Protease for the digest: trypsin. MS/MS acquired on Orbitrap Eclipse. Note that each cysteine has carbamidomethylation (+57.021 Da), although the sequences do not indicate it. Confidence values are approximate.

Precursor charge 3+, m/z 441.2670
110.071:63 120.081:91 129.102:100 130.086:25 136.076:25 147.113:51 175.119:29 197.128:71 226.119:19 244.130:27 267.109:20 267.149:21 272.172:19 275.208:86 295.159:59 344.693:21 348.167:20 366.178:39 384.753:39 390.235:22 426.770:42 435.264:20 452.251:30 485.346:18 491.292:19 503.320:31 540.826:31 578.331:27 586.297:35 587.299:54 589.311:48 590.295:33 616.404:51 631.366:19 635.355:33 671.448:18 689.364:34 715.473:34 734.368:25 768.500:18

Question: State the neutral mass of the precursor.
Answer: 1320.779 Da, found by subtracting 1.00728 from the m/z and multiplying the difference by 3.

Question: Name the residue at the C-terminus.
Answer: The residue is lysine (K).

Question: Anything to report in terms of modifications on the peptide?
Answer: Modifications to report: none.

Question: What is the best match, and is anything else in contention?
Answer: QLVEHVLIDKK
Confidence: 99%

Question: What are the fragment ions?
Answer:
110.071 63 immonium H
120.081 91 unassigned
129.102 100 y1-H2O
130.086 25 y1-NH3
136.076 25 unassigned
147.113 51 y1
175.119 29 unassigned
197.128 71 unassigned
226.119 19 unassigned
244.130 27 int DK
267.109 20 int EH
267.149 21 unassigned
272.172 19 unassigned
275.208 86 y2
295.159 59 b5-H2O 2+
344.693 21 b6-H2O 2+
348.167 20 int VEH-H2O
366.178 39 int VEH
384.753 39 unassigned
390.235 22 y3
426.770 42 y7 2+
435.264 20 p-H2O 3+
452.251 30 b4-H2O
485.346 18 unassigned
491.292 19 y8 2+
503.320 31 y4
540.826 31 y9 2+
578.331 27 unassigned
586.297 35 unassigned
587.299 54 unassigned
589.311 48 b5-H2O
590.295 33 b5-NH3
616.404 51 y5
631.366 19 unassigned
635.355 33 unassigned
671.448 18 unassigned
689.364 34 b6-NH3
715.473 34 y6
734.368 25 unassigned
768.500 18 unassigned

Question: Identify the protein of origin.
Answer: protein-serine/threonine phosphatase (TGME49_310760, S8GCN4), residues 319 to 329.

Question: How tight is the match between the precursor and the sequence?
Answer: The theoretical value, m/z 441.2661, yields a relative error of +2.0 ppm.